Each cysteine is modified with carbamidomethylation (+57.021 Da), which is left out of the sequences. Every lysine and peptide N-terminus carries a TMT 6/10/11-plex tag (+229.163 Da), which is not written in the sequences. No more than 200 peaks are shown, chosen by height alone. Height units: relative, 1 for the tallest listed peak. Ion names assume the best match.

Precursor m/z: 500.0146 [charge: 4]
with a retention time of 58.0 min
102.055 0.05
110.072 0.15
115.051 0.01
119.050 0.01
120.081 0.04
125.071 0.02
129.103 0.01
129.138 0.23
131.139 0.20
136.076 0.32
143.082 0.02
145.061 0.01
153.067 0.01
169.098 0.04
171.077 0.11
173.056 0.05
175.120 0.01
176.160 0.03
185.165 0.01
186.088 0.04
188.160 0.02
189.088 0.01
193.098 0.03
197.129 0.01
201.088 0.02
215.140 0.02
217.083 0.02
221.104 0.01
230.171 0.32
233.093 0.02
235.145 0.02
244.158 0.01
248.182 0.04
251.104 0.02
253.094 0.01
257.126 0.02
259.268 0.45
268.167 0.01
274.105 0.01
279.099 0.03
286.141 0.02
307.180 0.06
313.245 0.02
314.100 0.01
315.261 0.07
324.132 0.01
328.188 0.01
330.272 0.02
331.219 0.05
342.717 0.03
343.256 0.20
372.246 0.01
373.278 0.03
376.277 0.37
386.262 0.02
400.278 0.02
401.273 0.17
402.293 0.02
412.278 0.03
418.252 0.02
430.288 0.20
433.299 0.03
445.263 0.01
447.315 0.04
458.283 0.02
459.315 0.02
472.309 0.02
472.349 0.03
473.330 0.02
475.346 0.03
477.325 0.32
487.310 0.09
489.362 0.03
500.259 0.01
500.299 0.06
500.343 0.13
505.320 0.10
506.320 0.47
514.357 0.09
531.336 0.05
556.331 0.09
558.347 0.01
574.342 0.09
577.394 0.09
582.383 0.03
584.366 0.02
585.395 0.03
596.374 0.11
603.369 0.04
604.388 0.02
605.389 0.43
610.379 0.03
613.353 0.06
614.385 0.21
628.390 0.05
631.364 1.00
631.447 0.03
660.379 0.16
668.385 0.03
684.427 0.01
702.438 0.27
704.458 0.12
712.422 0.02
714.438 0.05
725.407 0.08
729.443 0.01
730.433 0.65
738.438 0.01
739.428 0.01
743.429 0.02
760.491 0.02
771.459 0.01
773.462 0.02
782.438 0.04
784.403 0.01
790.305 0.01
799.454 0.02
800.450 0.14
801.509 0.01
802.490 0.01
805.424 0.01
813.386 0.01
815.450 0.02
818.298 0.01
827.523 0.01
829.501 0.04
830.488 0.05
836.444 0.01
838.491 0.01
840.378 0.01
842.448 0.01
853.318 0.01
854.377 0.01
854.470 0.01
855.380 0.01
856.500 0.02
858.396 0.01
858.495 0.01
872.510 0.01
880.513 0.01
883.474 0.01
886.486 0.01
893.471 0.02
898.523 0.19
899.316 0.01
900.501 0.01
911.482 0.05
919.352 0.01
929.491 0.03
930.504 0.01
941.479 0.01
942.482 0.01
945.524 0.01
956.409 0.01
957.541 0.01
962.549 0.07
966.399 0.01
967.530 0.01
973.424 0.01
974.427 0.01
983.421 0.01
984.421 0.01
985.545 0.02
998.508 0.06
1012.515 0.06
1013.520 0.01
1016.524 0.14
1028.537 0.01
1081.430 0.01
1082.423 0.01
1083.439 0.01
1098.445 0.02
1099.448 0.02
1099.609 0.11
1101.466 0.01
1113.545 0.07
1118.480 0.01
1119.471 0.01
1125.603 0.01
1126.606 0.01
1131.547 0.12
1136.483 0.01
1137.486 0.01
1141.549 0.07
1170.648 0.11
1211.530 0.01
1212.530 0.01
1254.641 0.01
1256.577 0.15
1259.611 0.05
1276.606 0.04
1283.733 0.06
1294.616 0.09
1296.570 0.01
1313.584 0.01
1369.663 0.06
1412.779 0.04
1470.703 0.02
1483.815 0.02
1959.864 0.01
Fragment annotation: y1 +K 376.277; y2 +T 477.325; y4 +FN 738.438; y6 +HD[+21.9819] 1012.515; y7 +E 1141.549; y8 +D 1256.577; y9 +I 1369.663; y10 +T 1470.703; b1 +L 343.256; b2 +S 430.288; b4 +PT 628.390; b6 +ID 856.500; b7 +E 985.545; b9 +HD[+21.9819] 1259.611; y2-18 459.315; y3-17 574.342; b2-18 412.278; b4-18 610.379; b6-18 838.491; b7-18 967.530; a1 315.261; a2 402.293; internal SPT 286.141; Imm-E 102.055; Imm-H 110.072; Imm-F 120.081; tag ion 230.171; tag reporter 129.138; tag reporter 131.139; y6 13C 1013.520
Candidates:
1. LSPTIDEHDFNTK and a sodium ion in place of a proton (+21.982 Da), position not fixed by the fragments (fairly high, 90%)
Taxon: Bacillus subtilis

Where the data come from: The sample originates from Bacillus subtilis PY79. Digest: trypsin. Instrument: Orbitrap Fusion.